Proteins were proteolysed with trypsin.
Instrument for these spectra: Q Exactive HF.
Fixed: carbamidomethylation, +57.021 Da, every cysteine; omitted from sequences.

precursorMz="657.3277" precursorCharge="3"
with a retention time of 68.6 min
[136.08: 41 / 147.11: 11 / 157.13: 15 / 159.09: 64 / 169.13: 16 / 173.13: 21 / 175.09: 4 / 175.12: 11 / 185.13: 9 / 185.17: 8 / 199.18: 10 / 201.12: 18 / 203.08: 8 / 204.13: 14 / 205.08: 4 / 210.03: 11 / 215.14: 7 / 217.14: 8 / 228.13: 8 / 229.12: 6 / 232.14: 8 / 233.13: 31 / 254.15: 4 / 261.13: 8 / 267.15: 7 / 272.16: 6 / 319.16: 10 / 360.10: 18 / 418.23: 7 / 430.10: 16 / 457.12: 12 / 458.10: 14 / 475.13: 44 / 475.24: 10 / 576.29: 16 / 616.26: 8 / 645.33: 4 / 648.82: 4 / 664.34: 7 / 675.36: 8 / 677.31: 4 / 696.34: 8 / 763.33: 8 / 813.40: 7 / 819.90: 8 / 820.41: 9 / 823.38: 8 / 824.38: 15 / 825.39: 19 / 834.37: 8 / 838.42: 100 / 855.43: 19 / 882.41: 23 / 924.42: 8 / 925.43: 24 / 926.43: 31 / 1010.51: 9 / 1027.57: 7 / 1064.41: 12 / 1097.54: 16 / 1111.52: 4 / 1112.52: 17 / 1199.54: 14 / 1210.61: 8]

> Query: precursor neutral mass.
Taking the proton mass 1.00728 off the m/z and then multiplying by 3 gives 1968.961 Da.

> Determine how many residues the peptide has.
Number of residues: 18.

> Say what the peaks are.
175.12: y1 +R
232.14: y2 +G
696.34: y6
825.39: y7 +E
882.41: y8 +G
1010.51: y9 +K
1097.54: y10 +S
1210.61: y11 +I
819.90: y15^2
855.43: y16^2 +A
261.13: b2 +M[+15.9949]I
233.13: a2
228.13: internal IGG
136.08: imm(Y)
820.41: y15^2+i

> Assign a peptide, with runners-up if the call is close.
M[+15.9949]IAGLEEISKGEMYIGGR (confidence 99%)

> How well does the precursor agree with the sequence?
By calculation the m/z is 657.3289, which means an error of -1.8 ppm.

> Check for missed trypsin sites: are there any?
The chain stayed uncut after K10, which makes 1.

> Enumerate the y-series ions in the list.
y1, y2, y6, y7, y8, y9, y10, y11, y15 and y16.